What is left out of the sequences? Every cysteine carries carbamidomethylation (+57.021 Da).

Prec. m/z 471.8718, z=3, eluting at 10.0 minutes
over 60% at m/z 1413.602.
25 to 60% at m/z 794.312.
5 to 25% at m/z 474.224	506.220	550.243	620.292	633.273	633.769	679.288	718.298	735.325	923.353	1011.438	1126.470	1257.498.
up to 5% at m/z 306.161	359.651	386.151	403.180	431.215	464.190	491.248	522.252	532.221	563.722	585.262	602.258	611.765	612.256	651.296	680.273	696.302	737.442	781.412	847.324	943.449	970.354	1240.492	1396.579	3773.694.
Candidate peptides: {"MRDFEDECRR": "99%"}
PTMs: only the fixed ones | Share of listed intensity explained: 76% | Backbone bonds with an ion: 6 of 9 | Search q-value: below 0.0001 | Measured neutral mass: 1412.594 Da | Residues whose order the peaks leave open: M1-R2, C8-R10
Peak annotations: 359.651 -> y(5)-NH3++, 386.151 -> b(3)-NH3+, 403.180 -> b(3)+, 474.224 -> y(3)-NH3+, 491.248 -> y(3)+, 506.220 -> y(7)++, 522.252 -> a(4)+, 550.243 -> b(4)+, 563.722 -> y(8)++, 620.292 -> y(4)+, 633.273 -> y(9)-NH3++, 651.296 -> a(5)+, 679.288 -> b(5)+, 718.298 -> y(5)-NH3+, 735.325 -> y(5)+, 794.312 -> b(6)+, 847.324 -> y(6)-NH3+, 923.353 -> b(7)+, 1011.438 -> y(7)+, 1126.470 -> y(8)+, 1413.602 -> prec+

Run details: Sample species: Adineta vaga. The sample: material: whole animal soluble protein extract. The proteins underwent trypsin digestion. Recorded on timsTOF Pro.